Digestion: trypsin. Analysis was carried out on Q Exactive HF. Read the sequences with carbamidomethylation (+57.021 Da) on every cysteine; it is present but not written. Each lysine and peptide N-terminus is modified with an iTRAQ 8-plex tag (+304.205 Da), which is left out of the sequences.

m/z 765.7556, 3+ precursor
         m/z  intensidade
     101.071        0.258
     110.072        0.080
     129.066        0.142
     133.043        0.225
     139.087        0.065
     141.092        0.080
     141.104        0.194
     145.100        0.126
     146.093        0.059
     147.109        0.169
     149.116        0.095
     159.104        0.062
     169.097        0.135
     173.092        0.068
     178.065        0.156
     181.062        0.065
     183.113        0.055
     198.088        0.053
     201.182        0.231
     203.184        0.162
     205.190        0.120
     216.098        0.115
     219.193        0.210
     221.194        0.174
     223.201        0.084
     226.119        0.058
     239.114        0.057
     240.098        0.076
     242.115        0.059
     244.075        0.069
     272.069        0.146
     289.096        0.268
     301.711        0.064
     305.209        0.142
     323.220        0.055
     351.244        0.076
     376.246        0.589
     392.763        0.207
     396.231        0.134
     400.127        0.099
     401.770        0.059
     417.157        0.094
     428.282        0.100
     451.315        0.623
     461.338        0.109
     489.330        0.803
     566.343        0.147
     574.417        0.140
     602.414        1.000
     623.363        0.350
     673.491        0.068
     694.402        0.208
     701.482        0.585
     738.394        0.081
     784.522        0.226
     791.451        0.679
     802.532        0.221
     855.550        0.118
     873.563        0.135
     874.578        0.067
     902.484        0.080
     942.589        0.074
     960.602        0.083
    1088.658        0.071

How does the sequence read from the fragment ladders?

The 3+ precursor ion, m/z 765.7556, has neutral mass 2294.245 Da.

The y-ion series, read from the C-terminus, with a start of 19.018 (water plus a proton):
y1 451.315: +432.297 = K(+304.21)
y2 566.343: +115.028 = possibly D
y3 623.363: +57.020 = G
y4 694.402: +71.039 = A
y5 791.451: +97.049 = P
Difference between MH+ and the last y ion: 1503.80 = an unread stretch

Start at 1.007 (a proton) and follow the b series from the N-terminus:
b1 376.246: +375.239 = A with the terminal +304.21
b2 489.330: +113.084 = L/I
b3 602.414: +113.084 = L/I
b4 701.482: +99.068 = V
b5 802.532: +101.050 = T
b6 873.563: +71.031 = A
b7 960.602: +87.039 = S
b8 1088.658: +128.056 = Q

Given the precursor mass, the b ion at 1088.658 and the y ion at 791.451 break bonds that are 416.15 apart: an unread stretch

So far the sequence reads ALLVTASQ[416.15 Da]PAG[115.028 Da]K, with masses in place of the unread parts. I and L are not distinguished.

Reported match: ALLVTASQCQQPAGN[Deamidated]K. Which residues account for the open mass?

Gap 416.15 -> C[Carbamidomethyl]QQ (416.148)
Gap 115.028 -> N[Deamidated] (115.027)
Calculated mass 2294.251 Da; observed 2294.245 Da.

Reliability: 99%
Interpreted peaks:
  101.07 Q immonium
  129.07 int(AG)
  133.04 C(cam) immonium
  169.10 int(PA)
  173.09 int(TA)
  198.09 int(SQ-H2O)
  216.10 int(SQ)
  226.12 int(QP)
  289.10 int(QC)
  305.21 intact tag
  376.25 b1+
  396.23 y5++
  451.32 y1+
  461.34 a2+
  489.33 b2+
  566.34 y2+
  574.42 a3+
  602.41 b3+
  623.36 y3+
  673.49 a4+
  694.40 y4+
  701.48 b4+
  784.52 b5-H2O+
  791.45 y5+
  802.53 b5+
  855.55 b6-H2O+
  873.56 b6+
  902.48 y6-NH3+
  942.59 b7-H2O+
  960.60 b7+
  1088.66 b8+